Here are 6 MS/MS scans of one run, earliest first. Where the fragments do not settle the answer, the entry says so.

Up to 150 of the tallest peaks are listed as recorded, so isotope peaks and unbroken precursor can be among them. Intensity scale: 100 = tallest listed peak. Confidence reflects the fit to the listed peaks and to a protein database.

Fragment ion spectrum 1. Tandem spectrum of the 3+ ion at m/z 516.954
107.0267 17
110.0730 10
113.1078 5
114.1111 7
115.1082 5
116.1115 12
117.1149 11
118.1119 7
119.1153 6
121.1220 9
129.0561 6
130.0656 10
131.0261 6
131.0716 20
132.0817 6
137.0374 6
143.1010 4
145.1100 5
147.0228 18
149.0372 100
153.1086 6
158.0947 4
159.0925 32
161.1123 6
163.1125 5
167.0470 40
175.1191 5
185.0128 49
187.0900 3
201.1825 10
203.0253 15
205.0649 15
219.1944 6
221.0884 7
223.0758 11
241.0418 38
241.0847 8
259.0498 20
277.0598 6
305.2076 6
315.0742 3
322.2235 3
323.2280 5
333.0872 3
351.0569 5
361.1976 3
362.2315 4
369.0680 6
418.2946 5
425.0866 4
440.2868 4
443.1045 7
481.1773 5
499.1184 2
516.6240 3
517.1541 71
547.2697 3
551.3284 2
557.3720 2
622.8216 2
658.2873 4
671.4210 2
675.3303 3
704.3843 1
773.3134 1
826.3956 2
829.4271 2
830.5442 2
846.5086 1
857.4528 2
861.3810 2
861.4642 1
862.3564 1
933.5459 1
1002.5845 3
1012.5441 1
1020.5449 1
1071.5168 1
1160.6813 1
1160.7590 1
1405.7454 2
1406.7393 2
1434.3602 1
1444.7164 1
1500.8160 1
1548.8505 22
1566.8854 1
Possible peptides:
  [iTRAQ8plex]-LRNWQWWR | 90%
Explained peaks: 159.0925 [Imm-W]; 1548.8505 [prec]; 116.1115 [reporter]; 117.1149 [reporter]; 121.1220 [reporter]; 114.1111 [reporter]; 118.1119 [reporter]; 119.1153 [reporter]; 113.1078 [reporter]; 115.1082 [reporter]; 418.2946 [b1]; 175.1191 [y1]; 158.0947 [y1-NH3]; 675.3303 [y4]; 361.1976 [y2]; 547.2697 [y3]; 1002.5845 [b5]; 557.3720 [b2-NH3]; 671.4210 [b3-NH3]

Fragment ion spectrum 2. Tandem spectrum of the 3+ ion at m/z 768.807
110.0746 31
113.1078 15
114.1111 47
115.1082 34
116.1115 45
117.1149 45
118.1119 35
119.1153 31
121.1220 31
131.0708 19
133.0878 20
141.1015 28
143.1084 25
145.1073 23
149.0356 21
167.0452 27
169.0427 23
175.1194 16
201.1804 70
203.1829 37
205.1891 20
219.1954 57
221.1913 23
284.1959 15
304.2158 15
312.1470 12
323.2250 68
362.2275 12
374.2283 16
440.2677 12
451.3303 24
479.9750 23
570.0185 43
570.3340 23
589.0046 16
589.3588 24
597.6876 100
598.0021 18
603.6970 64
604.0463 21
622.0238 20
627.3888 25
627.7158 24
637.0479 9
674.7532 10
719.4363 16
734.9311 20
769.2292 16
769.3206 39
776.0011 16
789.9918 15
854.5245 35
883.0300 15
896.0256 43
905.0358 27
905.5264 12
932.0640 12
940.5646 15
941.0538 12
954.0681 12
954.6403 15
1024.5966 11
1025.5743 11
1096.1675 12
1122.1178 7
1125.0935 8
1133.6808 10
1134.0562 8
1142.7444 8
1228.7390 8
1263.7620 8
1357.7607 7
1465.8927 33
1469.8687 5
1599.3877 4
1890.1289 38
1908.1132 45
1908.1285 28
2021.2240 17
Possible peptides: unassigned

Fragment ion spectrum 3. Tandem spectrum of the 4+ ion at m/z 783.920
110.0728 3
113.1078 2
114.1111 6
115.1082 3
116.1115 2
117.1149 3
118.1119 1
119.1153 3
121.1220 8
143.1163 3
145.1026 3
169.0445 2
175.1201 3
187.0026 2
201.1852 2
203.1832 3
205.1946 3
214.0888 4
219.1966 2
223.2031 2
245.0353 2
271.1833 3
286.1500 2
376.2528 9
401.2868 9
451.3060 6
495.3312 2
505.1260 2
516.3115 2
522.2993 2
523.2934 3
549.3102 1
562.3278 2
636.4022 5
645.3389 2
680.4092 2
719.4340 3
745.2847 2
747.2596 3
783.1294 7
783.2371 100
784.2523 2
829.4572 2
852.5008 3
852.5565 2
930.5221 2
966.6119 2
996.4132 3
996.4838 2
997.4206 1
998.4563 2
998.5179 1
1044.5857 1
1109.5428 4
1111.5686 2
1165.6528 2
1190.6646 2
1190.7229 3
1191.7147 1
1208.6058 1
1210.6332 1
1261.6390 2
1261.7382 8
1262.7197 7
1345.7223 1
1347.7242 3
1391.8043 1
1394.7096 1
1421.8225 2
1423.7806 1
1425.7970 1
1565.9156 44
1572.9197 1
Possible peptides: no peptide assigned

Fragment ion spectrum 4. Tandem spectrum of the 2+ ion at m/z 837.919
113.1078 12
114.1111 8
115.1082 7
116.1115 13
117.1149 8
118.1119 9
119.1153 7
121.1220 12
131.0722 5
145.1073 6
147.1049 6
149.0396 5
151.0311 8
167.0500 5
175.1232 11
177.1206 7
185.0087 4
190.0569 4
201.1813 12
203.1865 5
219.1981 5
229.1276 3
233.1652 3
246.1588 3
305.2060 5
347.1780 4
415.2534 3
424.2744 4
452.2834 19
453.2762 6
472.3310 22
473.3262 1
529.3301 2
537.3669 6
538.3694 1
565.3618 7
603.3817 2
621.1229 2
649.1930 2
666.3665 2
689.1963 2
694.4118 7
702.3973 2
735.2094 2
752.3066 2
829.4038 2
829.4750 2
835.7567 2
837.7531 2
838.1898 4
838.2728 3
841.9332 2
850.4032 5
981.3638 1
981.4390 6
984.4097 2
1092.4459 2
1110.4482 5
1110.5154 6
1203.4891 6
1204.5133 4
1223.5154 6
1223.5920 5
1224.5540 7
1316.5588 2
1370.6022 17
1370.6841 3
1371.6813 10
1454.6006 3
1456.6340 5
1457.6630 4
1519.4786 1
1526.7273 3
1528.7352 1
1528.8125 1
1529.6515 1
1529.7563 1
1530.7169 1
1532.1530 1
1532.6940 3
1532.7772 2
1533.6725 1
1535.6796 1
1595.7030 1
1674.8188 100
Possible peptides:
  [iTRAQ8plex]-FLEMC[Methylthio]NDLLAR | 99%
Explained peaks: 472.3310 [y4]; 452.2834 [b1]; 116.1115 [reporter]; 113.1078 [reporter]; 121.1220 [reporter]; 175.1232 [y1]; 118.1119 [reporter]; 114.1111 [reporter]; 117.1149 [reporter]; 694.4118 [b3]; 115.1082 [reporter]; 565.3618 [b2]; 119.1153 [reporter]; 537.3669 [a2]; 981.4390 [y8]; 850.4032 [y7]; 229.1276 [y2-NH3]; 246.1588 [y2]; 829.4038 [prec-NH3++]; 538.3694 [a2 isotope]

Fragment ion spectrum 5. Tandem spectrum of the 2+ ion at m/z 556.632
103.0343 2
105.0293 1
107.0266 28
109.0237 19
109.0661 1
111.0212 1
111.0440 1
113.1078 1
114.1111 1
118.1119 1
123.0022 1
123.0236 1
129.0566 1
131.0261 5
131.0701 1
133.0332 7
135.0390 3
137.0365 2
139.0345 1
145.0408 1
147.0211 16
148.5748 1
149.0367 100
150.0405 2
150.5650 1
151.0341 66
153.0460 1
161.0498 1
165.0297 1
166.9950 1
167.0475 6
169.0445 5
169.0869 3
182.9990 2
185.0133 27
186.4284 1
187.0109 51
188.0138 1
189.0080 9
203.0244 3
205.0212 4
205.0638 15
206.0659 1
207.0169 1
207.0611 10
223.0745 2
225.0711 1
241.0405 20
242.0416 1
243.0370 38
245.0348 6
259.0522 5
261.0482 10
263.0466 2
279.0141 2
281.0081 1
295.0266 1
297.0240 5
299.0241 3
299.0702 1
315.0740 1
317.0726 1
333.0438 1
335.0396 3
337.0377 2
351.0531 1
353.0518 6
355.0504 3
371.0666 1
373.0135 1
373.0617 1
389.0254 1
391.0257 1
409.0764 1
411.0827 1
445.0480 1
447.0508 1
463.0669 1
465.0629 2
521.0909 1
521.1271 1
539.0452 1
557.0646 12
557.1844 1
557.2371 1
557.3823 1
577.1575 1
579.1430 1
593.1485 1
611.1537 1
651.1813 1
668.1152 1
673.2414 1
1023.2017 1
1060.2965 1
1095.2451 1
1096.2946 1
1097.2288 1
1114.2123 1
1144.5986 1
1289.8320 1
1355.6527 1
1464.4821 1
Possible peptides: no peptide assigned

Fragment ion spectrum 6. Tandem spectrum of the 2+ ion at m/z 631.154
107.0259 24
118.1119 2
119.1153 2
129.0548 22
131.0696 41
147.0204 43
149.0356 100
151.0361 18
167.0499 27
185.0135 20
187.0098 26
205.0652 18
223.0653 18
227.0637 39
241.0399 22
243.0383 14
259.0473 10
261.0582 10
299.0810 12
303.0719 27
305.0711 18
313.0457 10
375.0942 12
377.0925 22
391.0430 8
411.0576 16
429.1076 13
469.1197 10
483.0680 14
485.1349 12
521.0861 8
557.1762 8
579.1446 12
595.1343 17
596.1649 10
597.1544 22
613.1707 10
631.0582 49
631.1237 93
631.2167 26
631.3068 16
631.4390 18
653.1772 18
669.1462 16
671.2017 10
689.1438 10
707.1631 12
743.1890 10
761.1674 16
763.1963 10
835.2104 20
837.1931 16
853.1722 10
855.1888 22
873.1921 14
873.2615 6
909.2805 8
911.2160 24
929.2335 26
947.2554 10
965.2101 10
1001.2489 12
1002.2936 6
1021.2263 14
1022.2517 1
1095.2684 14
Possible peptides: unidentified

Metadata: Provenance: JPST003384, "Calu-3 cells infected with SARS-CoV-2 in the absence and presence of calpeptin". Sampled organism(s): Homo sapiens. The sample was digested using trypsin. Data were collected on TripleTOF 5600.